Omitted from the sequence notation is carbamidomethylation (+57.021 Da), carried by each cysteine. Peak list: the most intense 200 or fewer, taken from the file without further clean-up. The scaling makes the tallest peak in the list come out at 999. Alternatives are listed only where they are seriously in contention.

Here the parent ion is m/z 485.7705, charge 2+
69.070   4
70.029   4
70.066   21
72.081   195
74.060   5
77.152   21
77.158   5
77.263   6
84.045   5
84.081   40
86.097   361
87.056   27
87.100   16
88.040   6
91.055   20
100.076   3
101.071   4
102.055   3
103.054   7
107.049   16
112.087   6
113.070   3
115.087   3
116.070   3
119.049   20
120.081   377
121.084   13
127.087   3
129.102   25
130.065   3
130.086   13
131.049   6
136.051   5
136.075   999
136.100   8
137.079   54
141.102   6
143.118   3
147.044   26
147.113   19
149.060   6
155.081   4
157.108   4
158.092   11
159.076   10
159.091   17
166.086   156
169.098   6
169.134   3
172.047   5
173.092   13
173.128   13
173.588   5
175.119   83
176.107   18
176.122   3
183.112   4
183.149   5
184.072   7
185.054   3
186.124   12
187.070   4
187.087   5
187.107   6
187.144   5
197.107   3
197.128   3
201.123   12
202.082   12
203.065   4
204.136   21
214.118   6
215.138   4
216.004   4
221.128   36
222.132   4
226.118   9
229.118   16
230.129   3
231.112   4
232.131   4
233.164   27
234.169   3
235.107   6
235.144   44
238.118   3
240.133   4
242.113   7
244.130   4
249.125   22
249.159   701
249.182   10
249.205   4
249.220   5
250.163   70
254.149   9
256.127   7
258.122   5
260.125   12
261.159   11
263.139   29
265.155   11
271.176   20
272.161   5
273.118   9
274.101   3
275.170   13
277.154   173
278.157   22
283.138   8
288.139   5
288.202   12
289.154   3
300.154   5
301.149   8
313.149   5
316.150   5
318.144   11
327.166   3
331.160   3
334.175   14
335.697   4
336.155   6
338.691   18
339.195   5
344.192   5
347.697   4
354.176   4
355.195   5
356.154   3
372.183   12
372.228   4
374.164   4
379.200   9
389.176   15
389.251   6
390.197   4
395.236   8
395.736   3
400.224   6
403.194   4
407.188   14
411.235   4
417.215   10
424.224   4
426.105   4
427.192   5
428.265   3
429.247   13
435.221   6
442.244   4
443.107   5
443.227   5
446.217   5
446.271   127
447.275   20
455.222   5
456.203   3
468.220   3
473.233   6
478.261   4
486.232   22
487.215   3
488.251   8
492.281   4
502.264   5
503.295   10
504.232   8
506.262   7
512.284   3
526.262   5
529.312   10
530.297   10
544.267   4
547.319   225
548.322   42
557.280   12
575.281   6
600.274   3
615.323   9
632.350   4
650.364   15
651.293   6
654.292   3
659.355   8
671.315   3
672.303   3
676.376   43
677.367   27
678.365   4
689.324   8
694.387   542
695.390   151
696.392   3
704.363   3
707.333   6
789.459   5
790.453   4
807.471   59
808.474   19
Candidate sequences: {"YLFTGTIR": "tentative, 50%", "YIFTGTIR": "tentative, 50%"}
Neutral mass: 969.526 Da
Matched peaks (top candidate): 74.06 [immonium T]; 86.10 [immonium L/I]; 87.10 [immonium L/I 13C]; 112.09 [immonium R-NH3]; 120.08 [immonium F]; 121.08 [immonium F 13C]; 136.08 [immonium Y]; 137.08 [immonium Y 13C]; 157.11 [y1-H2O]; 158.09 [y1-NH3]; 159.08 [internal TG]; 175.12 [y1]; 176.12 [y1 13C]; 187.14 [internal TI-CO]; 197.13 [internal TI-H2O]; 215.14 [internal TI]; 221.13 [internal FT-CO]; 222.13 [internal FT-CO 13C]; 231.11 [internal FT-H2O]; 233.16 [internal LF-CO]; 234.17 [internal LF-CO 13C]; 242.11 [internal TGT-H2O]; 249.13 [internal FT]; 249.16 [a2]; 254.15 [internal GTI-H2O]; 260.13 [internal TGT]; 261.16 [internal LF]; 265.16 [y5-H2O++]; 271.18 [y2-NH3]; 272.16 [internal GTI]; 277.15 [b2]; 278.16 [b2 13C]; 288.20 [y2]; 338.69 [y6-H2O++]; 339.20 [y6-H2O++ 13C]; 347.70 [y6++]; 372.23 [y3-NH3]; 389.25 [y3]; 395.24 [y7-H2O++]; 395.74 [y7-H2O++ 13C]; 424.22 [b3]; 428.27 [y4-H2O]; 429.25 [y4-NH3]; 446.27 [y4]; 447.28 [y4 13C]; 529.31 [y5-H2O]; 530.30 [y5-NH3]; 547.32 [y5]; 548.32 [y5 13C]; 676.38 [y6-H2O]; 677.37 [y6-NH3]; 678.37 [y6-NH3 13C]; 694.39 [y6]; 695.39 [y6 13C]; 696.39 [y6 13C2]; 789.46 [y7-H2O]; 807.47 [y7]; 808.47 [y7 13C]

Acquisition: Taxon: Segatella baroniae B14. The sample: strain: B14; material: cells; medium: M2-B. Enzyme used for proteolysis: trypsin. For these measurements the instrument was Q Exactive HF and fragmentation was done by HCD.